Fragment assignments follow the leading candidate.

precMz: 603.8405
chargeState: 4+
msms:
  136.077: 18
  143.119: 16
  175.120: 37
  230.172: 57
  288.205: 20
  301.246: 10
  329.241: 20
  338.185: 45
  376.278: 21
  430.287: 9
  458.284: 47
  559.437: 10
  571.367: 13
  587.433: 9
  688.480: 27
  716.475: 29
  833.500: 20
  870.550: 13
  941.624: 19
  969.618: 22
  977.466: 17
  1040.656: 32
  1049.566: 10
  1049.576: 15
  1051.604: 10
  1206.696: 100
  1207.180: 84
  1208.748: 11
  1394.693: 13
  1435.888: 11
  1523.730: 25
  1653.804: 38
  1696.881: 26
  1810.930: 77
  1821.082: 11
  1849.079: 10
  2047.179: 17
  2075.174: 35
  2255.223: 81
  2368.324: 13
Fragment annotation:
m/z 175.120: y1+
m/z 338.185: y2+
m/z 977.466: y8+
m/z 1696.881: y16+
m/z 587.433: b1+
m/z 716.475: b2+
m/z 870.550: b4+
m/z 969.618: b5+
m/z 1040.656: b6+
m/z 1208.748: b8+
m/z 1435.888: b10+
m/z 1849.079: b14+
m/z 2075.174: b16+
m/z 559.437: a1+
m/z 688.480: a2+
m/z 941.624: a5+
m/z 1821.082: a14+
m/z 2047.179: a16+
m/z 136.077: Imm-Y
m/z 230.172: intact tag
Peptide: [TMT6plex]-K[TMT6plex]EPGVAPAARPTNTPEYR (prob. 0.99)
Modifications: a TMT 6/10/11-plex tag on the N-terminus and a TMT 6/10/11-plex tag on K1; Precursor mass error: +0.1 ppm; Matched intensity: 42%; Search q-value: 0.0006; Protein match: Transmembrane protein (H16_A2029, Q0KA42); Position in protein: 152-169; Species: Cupriavidus necator; Measured neutral mass: 2411.333 Da

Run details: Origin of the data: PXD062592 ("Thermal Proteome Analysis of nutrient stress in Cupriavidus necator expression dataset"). Species of origin: Cupriavidus necator H16. Proteolysis was carried out with trypsin. The experiment used Q Exactive as its mass spectrometer. The software merged each recognised isotope cluster into one peak at charge 1.